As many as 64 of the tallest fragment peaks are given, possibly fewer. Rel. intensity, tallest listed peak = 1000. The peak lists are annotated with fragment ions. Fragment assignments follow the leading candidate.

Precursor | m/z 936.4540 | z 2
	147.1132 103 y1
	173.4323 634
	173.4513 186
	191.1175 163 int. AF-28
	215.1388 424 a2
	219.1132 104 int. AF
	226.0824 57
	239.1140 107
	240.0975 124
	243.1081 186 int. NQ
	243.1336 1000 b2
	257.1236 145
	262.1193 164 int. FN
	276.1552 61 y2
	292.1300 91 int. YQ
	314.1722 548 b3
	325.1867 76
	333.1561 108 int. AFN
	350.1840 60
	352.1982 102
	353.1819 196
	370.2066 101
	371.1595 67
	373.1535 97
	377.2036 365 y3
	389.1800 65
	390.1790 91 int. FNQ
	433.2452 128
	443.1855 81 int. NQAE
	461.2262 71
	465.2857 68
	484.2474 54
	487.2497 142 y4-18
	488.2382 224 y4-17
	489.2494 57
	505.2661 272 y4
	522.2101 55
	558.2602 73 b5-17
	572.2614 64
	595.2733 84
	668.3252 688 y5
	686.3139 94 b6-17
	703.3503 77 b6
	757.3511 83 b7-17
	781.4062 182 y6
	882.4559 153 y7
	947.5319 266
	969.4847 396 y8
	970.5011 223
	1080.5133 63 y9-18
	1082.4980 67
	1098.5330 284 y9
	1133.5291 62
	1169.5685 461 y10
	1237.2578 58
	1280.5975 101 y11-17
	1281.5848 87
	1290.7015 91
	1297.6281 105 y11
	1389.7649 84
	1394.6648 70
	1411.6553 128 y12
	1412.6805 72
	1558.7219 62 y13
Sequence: IEAFNQAESTIYQTEK - 0.99
Modifications: none
Calculated monoisotopic mass: 1870.8949 Da
Mass error: -0.8 ppm
Cleavages seen: 14 of 15
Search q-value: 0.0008
Species: Clostridioides difficile
Precursor neutral mass: 1870.893 Da

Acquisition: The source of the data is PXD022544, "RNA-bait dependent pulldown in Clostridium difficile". The sample was taken from Clostridioides difficile 630. Experimental condition: strain: 630; material: cell lysate; extract: RNA-bait pull-down eluate (streptavidin beads). Proteolytic enzyme: trypsin. The peptide ions were fragmented by HCD; the mass spectrometer was Orbitrap Fusion.